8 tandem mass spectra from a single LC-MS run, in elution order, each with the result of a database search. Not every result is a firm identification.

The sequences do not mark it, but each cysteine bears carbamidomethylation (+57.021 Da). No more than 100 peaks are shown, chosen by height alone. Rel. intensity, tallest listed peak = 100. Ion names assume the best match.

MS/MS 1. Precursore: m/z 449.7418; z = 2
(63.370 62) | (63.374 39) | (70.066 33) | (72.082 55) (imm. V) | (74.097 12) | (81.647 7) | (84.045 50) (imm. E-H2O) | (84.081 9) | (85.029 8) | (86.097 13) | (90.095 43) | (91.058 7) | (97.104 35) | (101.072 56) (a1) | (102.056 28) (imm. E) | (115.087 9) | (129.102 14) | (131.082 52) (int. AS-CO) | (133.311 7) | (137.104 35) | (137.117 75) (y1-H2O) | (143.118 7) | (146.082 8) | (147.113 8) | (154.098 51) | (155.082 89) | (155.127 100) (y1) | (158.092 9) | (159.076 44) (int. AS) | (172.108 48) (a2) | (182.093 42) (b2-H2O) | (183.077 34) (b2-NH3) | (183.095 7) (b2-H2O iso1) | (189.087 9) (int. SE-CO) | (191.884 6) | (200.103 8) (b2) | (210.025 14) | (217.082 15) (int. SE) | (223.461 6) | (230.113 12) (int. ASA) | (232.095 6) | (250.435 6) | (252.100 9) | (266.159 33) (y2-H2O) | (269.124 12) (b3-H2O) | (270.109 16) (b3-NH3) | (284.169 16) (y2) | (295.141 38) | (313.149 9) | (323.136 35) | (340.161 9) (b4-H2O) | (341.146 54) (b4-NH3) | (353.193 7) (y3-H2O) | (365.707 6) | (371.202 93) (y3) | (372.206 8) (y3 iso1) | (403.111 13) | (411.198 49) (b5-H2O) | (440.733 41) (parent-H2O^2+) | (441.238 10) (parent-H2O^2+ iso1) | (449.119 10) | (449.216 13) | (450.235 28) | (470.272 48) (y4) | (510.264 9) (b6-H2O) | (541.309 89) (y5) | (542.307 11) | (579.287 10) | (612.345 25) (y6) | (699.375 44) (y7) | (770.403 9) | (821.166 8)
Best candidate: QASAAVSEK(+8.01)
Match confidence: very strong
Precursor error: +4.8 ppm
Residues the ladder does not order: Q1-A2

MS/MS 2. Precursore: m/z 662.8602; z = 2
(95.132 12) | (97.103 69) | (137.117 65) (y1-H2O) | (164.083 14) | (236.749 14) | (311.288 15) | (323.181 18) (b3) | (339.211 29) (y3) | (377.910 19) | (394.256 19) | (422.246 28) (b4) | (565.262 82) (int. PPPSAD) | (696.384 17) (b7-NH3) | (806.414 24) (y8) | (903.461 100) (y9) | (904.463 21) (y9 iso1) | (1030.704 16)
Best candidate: K(+8.01)ADVPPPSADPSK(+8.01)
Match confidence: strong
Precursor error: +4.0 ppm
Residues the ladder does not order: K1-D3, P6-D10, P11-K13

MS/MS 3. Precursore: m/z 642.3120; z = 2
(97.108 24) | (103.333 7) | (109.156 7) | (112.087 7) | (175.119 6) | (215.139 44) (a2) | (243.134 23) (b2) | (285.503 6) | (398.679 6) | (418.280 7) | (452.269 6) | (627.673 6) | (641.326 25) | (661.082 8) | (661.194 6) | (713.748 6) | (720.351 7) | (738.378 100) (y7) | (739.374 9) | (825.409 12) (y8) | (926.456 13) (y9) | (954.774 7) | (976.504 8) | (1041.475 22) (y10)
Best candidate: IEDTSPPSANSR(+10.01)
Match confidence: strong
Precursor error: +5.1 ppm
Residues the ladder does not order: I1-E2, P6-R12

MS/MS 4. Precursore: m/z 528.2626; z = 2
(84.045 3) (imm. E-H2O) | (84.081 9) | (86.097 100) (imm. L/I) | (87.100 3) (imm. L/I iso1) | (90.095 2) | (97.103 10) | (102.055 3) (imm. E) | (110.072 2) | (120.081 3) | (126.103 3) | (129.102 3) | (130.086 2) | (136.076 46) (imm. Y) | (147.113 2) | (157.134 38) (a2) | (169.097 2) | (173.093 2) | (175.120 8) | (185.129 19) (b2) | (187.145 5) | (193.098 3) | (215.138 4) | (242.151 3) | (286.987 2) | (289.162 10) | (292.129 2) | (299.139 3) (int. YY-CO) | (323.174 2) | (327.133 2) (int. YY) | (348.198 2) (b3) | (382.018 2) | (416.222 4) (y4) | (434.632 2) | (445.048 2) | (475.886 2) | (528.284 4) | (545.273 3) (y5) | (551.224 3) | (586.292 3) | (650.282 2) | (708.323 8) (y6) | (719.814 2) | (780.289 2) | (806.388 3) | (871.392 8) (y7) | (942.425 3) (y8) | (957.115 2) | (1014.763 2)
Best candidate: LAYYESSSK(+8.01)
Match confidence: very strong
Precursor error: +4.2 ppm
Residues the ladder does not order: S6-K9

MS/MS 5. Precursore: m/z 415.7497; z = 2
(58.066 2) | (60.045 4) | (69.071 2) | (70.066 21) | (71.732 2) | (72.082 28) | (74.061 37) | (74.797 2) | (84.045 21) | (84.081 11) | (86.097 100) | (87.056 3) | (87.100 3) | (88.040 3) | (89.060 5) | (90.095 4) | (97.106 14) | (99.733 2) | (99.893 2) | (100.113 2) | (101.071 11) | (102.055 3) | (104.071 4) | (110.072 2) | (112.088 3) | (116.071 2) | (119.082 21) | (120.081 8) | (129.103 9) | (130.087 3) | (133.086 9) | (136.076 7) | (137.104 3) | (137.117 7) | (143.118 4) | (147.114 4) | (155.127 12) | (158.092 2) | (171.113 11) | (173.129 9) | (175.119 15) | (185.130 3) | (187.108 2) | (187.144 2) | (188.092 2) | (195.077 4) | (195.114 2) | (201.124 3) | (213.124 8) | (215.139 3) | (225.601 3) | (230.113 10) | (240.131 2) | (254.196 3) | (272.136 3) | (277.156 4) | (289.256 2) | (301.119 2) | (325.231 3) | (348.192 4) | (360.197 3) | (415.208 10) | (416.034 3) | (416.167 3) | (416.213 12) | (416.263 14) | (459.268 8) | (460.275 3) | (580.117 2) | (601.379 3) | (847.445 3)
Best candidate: no reliable match

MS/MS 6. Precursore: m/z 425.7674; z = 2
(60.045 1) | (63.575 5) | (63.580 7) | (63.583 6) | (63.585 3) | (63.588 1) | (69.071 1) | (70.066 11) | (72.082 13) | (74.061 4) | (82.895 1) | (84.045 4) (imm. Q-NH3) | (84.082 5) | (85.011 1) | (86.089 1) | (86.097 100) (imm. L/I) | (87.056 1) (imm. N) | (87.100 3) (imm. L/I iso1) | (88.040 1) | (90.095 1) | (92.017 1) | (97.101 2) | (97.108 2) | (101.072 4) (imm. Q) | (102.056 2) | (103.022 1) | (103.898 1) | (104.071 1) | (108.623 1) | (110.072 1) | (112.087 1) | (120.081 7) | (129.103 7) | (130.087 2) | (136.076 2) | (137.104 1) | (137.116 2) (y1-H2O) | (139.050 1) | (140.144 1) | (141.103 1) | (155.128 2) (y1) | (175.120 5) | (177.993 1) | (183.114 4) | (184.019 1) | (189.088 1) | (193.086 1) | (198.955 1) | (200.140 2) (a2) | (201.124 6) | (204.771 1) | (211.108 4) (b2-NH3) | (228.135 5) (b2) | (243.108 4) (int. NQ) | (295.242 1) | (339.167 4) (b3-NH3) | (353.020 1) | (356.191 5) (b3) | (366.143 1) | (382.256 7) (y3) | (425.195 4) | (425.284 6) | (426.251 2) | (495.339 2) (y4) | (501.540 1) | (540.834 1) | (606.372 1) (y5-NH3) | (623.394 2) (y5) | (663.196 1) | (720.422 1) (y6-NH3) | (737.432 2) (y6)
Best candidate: INQINLK(+8.01)
Match confidence: very strong
Precursor error: +4.6 ppm
Residues the ladder does not order: N5-L6

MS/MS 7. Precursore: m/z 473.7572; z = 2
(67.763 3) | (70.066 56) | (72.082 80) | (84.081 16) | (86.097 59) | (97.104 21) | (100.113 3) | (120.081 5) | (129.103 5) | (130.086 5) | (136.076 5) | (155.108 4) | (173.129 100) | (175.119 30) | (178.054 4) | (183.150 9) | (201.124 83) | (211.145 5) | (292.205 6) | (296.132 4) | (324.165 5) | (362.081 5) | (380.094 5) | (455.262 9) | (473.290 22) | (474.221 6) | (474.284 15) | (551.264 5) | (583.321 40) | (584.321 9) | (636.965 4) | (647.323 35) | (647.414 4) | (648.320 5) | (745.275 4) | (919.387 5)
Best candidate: no confident match

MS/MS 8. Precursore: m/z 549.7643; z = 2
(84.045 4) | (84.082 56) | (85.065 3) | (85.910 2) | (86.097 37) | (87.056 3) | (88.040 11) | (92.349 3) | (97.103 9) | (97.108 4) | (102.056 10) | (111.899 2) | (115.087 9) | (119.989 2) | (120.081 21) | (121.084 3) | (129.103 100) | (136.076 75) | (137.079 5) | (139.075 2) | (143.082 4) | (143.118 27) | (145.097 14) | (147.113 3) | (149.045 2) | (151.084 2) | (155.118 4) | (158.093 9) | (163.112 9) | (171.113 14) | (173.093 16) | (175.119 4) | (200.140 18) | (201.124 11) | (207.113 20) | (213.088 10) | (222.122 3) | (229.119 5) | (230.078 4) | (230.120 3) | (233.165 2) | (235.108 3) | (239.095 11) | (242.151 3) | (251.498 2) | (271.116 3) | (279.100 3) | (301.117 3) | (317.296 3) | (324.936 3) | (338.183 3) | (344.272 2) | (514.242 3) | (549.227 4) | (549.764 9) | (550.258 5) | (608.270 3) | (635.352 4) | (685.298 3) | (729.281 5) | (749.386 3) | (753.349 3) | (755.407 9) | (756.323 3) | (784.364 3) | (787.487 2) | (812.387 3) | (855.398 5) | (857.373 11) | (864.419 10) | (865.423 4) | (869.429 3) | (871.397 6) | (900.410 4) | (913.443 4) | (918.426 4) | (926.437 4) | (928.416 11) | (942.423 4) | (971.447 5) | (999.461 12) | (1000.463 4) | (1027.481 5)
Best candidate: none found

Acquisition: Digestion enzyme: trypsin. The fragmentation method was HCD, and the measurements were made on Q Exactive Plus.